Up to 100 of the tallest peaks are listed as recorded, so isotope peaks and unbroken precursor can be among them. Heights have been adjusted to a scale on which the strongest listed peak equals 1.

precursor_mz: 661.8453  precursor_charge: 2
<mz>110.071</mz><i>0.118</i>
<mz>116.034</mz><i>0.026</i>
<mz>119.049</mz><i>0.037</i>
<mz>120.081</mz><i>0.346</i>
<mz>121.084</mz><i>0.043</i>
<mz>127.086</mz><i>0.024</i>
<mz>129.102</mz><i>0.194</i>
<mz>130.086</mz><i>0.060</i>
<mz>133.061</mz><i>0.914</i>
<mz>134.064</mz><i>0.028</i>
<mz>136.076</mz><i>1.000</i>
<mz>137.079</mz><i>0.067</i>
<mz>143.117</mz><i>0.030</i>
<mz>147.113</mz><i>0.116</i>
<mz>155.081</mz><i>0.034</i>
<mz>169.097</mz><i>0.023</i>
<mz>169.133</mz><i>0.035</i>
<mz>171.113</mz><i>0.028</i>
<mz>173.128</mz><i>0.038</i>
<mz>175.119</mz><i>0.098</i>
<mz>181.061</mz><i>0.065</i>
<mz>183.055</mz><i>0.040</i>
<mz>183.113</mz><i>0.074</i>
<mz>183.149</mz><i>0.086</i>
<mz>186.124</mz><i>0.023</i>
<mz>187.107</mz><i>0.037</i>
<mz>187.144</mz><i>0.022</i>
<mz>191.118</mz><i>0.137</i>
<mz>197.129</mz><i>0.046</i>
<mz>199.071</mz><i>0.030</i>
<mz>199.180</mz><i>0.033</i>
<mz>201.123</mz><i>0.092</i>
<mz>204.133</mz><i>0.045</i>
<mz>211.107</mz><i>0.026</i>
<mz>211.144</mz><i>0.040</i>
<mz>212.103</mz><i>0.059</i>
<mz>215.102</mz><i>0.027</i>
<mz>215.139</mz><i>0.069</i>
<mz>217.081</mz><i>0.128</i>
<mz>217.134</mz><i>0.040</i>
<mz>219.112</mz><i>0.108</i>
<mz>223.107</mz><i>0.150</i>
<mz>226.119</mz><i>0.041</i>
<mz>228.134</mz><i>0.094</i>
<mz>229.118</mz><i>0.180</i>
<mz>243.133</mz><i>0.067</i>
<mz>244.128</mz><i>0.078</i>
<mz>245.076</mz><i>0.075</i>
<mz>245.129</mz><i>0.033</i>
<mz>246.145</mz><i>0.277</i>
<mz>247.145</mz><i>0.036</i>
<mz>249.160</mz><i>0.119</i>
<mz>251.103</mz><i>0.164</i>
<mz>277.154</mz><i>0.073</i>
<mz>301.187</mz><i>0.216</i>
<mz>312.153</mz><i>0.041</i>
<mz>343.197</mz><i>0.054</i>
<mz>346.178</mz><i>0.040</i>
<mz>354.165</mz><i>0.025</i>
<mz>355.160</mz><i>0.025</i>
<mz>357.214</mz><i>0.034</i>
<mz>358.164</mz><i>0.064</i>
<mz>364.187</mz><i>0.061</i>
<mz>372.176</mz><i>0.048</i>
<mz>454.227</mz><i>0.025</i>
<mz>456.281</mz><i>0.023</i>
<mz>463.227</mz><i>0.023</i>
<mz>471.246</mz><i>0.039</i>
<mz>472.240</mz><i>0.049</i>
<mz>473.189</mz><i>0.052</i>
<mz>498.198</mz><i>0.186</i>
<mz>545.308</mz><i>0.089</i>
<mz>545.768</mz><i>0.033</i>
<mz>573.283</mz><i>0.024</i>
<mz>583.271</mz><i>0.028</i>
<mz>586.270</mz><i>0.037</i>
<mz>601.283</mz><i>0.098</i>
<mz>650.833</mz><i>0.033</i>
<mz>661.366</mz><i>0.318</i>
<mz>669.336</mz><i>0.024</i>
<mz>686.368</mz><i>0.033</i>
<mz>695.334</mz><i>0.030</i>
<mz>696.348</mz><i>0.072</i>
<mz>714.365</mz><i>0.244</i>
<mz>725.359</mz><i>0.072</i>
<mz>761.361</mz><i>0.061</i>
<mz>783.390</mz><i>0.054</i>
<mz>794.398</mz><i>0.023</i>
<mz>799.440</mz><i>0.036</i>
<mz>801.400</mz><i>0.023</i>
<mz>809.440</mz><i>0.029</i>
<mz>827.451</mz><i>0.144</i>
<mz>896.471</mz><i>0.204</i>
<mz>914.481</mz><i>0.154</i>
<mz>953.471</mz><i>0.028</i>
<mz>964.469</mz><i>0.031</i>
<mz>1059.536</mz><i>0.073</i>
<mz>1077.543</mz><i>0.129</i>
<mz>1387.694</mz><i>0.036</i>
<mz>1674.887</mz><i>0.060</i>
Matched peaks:
133.061  y1 +N
246.145  y2 +L
244.128  b2 +KD
343.197  b3 +V
472.240  b4 +E
601.283  b5 +E
714.365  b6 +L
827.451  b7 +L
914.481  b8 +S
1077.543  b9 +Y
116.034  y1-NH3
228.134  y2-H2O
229.118  y2-NH3
226.119  b2-H2O
454.227  b4-H2O
583.271  b5-H2O
809.440  b7-H2O
896.471  b8-H2O
1059.536  b9-H2O
686.368  a6
173.128  int. LS-CO
183.113  int. LS-H2O
187.107  int. DV-CO
201.123  int. LS
215.102  int. DV
215.139  int. EL-CO
223.107  int. SY-CO
243.133  int. EL
249.160  int. YL-CO
251.103  int. SY
277.154  int. YL
346.178  int. LSY-H2O
354.165  int. EEL-H2O
364.187  int. LSY
372.176  int. EEL
471.246  int. VEEL
473.189  int. DVEE
136.076  immonium Y
134.064  y1 iso1
137.079  immonium Y iso1
247.145  y2 iso1
ID: KDVEELLSYLN, 0.99
Modified residues: none
Formula: C59H95N13O21
Theoretical neutral mass: 1321.6765 Da
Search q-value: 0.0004
Observed mass: 1321.676 Da
Cleavage: one end was not made by the enzyme
Residues whose order the peaks leave open: K1-D2

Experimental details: Species listed for the study: Spodoptera frugiperda and Trichoplusia ni. Sample details: strain: Sf21; material: cells; extract: tryptic peptides, high pH reversed-phase prefractionated; method: MaxQuant Andromeda peak list, HCD FTMS. Proteins were digested with trypsin. Processing: isotope clusters collapsed and converted to charge 1; other peaks left as measured.